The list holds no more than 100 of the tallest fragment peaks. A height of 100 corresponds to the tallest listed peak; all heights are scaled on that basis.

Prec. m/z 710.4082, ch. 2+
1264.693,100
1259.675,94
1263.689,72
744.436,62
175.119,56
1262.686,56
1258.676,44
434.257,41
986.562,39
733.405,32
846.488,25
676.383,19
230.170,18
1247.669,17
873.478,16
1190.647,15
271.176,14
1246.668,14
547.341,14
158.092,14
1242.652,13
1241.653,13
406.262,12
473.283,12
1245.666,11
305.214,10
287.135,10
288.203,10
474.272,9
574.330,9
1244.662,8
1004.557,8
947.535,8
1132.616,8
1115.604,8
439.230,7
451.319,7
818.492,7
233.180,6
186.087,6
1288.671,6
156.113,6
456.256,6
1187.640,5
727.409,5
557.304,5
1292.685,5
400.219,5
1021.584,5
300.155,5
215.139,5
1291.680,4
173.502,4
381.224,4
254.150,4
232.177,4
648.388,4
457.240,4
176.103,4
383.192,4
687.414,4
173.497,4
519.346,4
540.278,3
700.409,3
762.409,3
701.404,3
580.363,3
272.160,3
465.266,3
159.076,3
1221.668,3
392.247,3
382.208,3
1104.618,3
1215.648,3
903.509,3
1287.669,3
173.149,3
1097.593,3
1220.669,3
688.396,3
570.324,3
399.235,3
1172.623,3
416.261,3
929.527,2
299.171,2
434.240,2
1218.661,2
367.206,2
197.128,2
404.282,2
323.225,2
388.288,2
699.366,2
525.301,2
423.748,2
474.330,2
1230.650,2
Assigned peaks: 175.119 is y(1) +R, 288.203 is y(2) +L, 416.261 is y(3) +Q, 473.283 is y(4) +G, 574.330 is y(5) +T, 687.414 is y(6) +L, 744.436 is y(7) +G, 873.478 is y(8) +E, 986.562 is y(9) +L, 434.257 is b(1) +[+304.2071]-E, 547.341 is b(2) +L, 676.383 is b(3) +E, 733.405 is b(4) +G, 846.488 is b(5) +L, 947.535 is b(6) +T, 1004.557 is b(7) +G, 1132.616 is b(8) +Q, 158.092 is y(1)-NH3, 271.176 is y(2)-NH3, 399.235 is y(3)-NH3, 456.256 is y(4)-NH3, 557.304 is y(5)-NH3, 727.409 is y(7)-NH3, 929.527 is b(6)-H2O, 406.262 is a(1), 519.346 is a(2), 648.388 is a(3), 818.492 is a(5), 1104.618 is a(8), 701.404 is parent-H2O²⁺, 254.150 is int. GLT-H2O, 272.160 is int. GLT, 287.135 is int. TGQ, 299.171 is int. GQL, 300.155 is int. LEG, 400.219 is int. LTGQ, 305.214 is cleaved tag
Peptide call: [+304.2071]-ELEGLTGQLR
ID confidence: confident, 99%
Modifications: a TMTpro tag on the N-terminus
Elemental formula: C55[13C]7H107N15[15N]2O20
Calculated monoisotopic mass: 1418.8054 Da
Intensity explained: 42%
Cleavages seen: 9 of 9
Source protein: Golgin subfamily A member 2 (Golga2, Q62839)
Location: 475-484
Taxon: Rattus norvegicus
Neutral mass: 1418.802 Da
Stretches of unproven order: none

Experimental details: Sampled organism(s): Rattus norvegicus. Experimental condition: material: whole brain. Proteins were cut into peptides with trypsin. The instrument was Orbitrap Fusion, and the fragmentation method was HCD.